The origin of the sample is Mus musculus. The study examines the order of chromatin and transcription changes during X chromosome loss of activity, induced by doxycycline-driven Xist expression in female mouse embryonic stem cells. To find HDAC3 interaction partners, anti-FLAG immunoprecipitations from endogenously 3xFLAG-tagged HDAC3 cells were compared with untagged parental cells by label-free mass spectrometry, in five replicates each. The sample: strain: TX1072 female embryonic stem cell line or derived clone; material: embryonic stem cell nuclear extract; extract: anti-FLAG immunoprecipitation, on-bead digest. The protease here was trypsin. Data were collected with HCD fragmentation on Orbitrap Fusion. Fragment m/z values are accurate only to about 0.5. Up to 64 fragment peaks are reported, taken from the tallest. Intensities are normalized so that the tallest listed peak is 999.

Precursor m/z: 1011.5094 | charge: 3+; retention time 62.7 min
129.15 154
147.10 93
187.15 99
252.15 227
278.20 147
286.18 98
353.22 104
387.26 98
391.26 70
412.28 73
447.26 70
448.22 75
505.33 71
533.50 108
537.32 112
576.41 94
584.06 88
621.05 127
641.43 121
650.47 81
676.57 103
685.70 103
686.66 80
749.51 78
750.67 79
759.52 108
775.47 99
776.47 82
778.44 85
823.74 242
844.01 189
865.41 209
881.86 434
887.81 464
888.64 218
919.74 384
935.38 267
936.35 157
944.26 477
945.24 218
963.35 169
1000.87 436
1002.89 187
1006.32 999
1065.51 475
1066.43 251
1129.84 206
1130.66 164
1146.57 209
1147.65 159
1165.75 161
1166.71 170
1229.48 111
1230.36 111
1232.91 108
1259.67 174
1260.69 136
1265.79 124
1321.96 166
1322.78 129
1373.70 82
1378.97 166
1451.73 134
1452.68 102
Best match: RQNLEHYNGKEFEKLLEEAQANIMK
P(correct): 0.99
Next best: none found
Modified residues: none; Monoisotopic mass: 3031.5186 Da; Precursor mass error: -4.0 ppm; Intensity explained: 42%; Bond coverage: 13 of 24; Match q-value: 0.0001; Observed mass: 3031.506 Da; Stretches of unproven order: R1-E5, Y7-K10, E11-K14, A19-Q20
Peak identities: 129.15 a1 or y1-H2O, 147.10 y1, 278.20 y2, 391.26 y3, 505.33 y4, 576.41 y5, 621.05 b10(2+), 641.43 b5, 775.47 y7, 778.44 b6, 823.74 b13(2+) or y14-H2O(2+), 881.86 b22(3+), 887.81 b14(2+), 944.26 b15(2+), 1000.87 b16(2+), 1065.51 b17(2+), 1129.84 b18(2+), 1146.57 y10, 1147.65 y10 isotope, 1229.48 b20(2+), 1259.67 y11, 1260.69 y11 isotope, 1321.96 b22(2+)